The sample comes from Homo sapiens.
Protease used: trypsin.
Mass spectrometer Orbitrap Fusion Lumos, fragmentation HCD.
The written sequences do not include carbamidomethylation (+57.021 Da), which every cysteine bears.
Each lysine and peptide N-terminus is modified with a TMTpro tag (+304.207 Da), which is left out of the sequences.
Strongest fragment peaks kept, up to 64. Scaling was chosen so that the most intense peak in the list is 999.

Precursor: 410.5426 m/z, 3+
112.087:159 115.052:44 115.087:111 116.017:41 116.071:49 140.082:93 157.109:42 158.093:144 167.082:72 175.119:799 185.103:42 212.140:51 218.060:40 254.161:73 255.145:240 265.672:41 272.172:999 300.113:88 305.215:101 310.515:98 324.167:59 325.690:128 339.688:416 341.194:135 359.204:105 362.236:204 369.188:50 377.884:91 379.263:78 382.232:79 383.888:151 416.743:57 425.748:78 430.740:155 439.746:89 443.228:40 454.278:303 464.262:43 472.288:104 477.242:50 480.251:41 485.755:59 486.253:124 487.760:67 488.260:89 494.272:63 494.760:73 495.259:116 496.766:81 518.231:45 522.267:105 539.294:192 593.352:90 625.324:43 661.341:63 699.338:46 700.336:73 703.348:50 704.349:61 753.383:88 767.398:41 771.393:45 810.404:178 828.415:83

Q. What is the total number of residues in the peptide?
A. The peptide is 7 residues long.

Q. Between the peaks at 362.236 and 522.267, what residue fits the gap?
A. Difference 160.031, in line with cysteine (C) with carbamidomethylation (residue mass 160.031).

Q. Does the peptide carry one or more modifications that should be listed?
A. Yes: phosphorylation on S5.

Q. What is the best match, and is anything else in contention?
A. GCRLS[Phospho]PR (99%)

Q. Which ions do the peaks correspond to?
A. 112.087 (Imm-R-NH3), 157.109 (y(1)-H2O), 158.093 (y(1)-NH3), 175.119 (y(1)), 254.161 (y(2)-H2O), 255.145 (y(2)-NH3), 272.172 (y(2)), 305.215 (whole tag), 339.688 (b(3)++), 341.194 (y(3)-H3PO4), 362.236 (b(1)), 377.884 (precursor-H3PO4+++), 430.740 (b(5)-H3PO4++), 454.278 (y(4)-H3PO4), 494.272 (a(2)), 522.267 (b(2)), 661.341 (b(3)-NH3)